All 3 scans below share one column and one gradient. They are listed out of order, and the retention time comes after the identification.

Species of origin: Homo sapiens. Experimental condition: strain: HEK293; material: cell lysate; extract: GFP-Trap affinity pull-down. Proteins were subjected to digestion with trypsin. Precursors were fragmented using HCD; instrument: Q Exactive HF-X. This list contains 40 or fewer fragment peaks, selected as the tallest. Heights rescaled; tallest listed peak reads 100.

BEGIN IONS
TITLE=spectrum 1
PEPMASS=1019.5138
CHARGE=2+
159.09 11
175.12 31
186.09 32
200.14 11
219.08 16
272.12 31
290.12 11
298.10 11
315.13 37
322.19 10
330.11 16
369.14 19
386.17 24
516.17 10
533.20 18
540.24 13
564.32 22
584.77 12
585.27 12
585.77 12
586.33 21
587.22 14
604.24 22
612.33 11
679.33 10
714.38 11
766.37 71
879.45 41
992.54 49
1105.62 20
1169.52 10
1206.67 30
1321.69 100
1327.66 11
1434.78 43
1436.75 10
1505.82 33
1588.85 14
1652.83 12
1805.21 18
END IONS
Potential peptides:
* ANEAM[+15.9949]AIDTLLISDELFR	0.99
Peak identities: 175.12 -> y1+; 322.19 -> y2+; 564.32 -> y4+; 679.33 -> y5+; 766.37 -> y6+; 879.45 -> y7+; 992.54 -> y8+; 1105.62 -> y9+; 1206.67 -> y10+; 1321.69 -> y11+; 1434.78 -> y12+; 1505.82 -> y13+; 186.09 -> b2+; 315.13 -> b3+; 386.17 -> b4+; 533.20 -> b5+; 604.24 -> b6+; 1588.85 -> y14-CH4SO+; 298.10 -> b3-NH3+; 369.14 -> b4-NH3+; 516.17 -> b5-NH3+; 540.24 -> b6-CH4SO+; 587.22 -> b6-NH3+; 1652.83 -> b16-CH4SO+; 219.08 -> internal AM[+15.9949]; 290.12 -> internal AM[+15.9949]A
Retention time: 97.2 min

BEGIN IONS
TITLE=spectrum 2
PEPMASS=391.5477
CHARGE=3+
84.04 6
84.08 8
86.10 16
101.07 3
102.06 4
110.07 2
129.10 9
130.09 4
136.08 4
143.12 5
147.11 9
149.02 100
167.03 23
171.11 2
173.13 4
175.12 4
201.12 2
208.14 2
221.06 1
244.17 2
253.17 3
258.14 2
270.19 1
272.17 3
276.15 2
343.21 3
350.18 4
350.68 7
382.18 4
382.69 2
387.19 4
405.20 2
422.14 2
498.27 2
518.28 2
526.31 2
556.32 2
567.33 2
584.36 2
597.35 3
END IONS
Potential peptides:
* IRQQEIEEK	0.99
Peak identities: 147.11 -> y1+; 276.15 -> y2+; 405.20 -> y3+; 518.28 -> y4+; 270.19 -> b2+; 526.31 -> b4+; 129.10 -> y1-H2O+; 130.09 -> y1-NH3+; 258.14 -> y2-H2O+; 387.19 -> y3-H2O+; 253.17 -> b2-NH3+; 84.04 -> imm(E-H2O); 84.08 -> imm(K-NH3); 86.10 -> imm(L/I); 101.07 -> imm(Q); 102.06 -> imm(E)
Retention time: 19.1 min

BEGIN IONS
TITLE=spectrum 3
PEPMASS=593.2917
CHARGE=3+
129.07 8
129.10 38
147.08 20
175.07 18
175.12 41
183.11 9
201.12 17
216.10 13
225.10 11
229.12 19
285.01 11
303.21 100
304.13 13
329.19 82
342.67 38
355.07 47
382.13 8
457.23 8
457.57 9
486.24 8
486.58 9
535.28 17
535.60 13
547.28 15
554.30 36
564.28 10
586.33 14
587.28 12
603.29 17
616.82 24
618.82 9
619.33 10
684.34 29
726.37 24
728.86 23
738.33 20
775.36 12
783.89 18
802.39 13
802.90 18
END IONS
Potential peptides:
* SSFSHYSGLKHEDKR	0.99
Peak identities: 175.12 -> y1+; 303.21 -> y2+; 547.28 -> y4+; 684.34 -> y5+; 342.67 -> y5++; 616.82 -> y10++; 728.86 -> y12++; 486.24 -> y12+++; 564.28 -> y14+++; 175.07 -> b2+; 738.33 -> b13++; 304.13 -> b3-H2O+; 147.08 -> a2+; 587.28 -> prec-H2O+++; 225.10 -> internal SH; 382.13 -> internal HED; 486.58 -> y12+++ M+1
Retention time: 19.2 min